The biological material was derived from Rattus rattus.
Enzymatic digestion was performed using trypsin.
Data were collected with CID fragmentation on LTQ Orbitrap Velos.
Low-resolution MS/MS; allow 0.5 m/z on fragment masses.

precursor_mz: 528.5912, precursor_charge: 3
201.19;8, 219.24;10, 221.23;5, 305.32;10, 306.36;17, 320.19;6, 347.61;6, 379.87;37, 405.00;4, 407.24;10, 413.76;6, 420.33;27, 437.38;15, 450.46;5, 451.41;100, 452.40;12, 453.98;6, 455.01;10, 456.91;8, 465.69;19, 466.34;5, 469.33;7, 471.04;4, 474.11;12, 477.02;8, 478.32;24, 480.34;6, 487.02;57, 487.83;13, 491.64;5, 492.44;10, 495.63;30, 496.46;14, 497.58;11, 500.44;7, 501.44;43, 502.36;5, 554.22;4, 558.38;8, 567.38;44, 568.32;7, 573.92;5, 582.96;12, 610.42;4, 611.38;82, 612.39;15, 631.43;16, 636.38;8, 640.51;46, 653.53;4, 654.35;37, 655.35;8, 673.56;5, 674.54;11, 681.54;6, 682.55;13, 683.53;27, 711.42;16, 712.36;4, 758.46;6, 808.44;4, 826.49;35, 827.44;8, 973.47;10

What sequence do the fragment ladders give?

The precursor m/z of 528.5912 at charge 3+ translates to a neutral mass of 1582.752 Da.

y ladder (C-terminus first), start = water + proton (19.018):
y1 451.41: +432.39 = K(+304.21)
y2 611.38: +159.97 = C(+57.02)
y3 758.46: +147.08 = possibly F, or M(+15.99)
Last y ion to MH+: 825.30 = a gap (residues unknown)

The b ladder begins at 1.007 (a proton) and is read from the N-terminus:
b1 420.33: +419.32 = D with the terminal +304.21
b3 654.35: +234.02 = possibly A + Y, or F + S, or H + P, or M(+15.99) + S
b4 711.42: +57.07 = G
b5 826.49: +115.07 = D
b6 973.47: +146.98 = possibly F, or M(+15.99)
MH+ less water exceeds the last b ion by 592.28, corresponding to possibly C(+57.02) + K(+304.21)

These singly charged ions give only part of the sequence: (+304.21)-D[234.02]GD[146.98]C(+57.02)K(+304.21).

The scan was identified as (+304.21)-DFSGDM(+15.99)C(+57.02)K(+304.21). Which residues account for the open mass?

The gap of 234.02 is FS, calculated 234.100.
The gap of 146.98 is M(+15.99), calculated 147.035.
Total: 1582.758 Da calculated, 1582.752 Da from the precursor.

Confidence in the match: 99%
Interpreted peaks:
y2++: 306.36
y3++: 379.87
b5++: 413.76
b1: 420.33
y4++: 437.38
y1: 451.41
y1 isotope: 452.40
y5-H2O++: 456.91
y5++: 465.69
b6-H2O++: 478.32
b6++: 487.02
b7-H2O++: 558.38
b2 or b7++: 567.38
y7-H2O++: 573.92
y7++: 582.96
y2: 611.38
y2 isotope: 612.39
b3-H2O: 636.38
b3: 654.35
b3 isotope: 655.35
b4: 711.42
b4 isotope: 712.36
y3: 758.46
b5-H2O: 808.44
b5: 826.49
b5 isotope: 827.44
b6: 973.47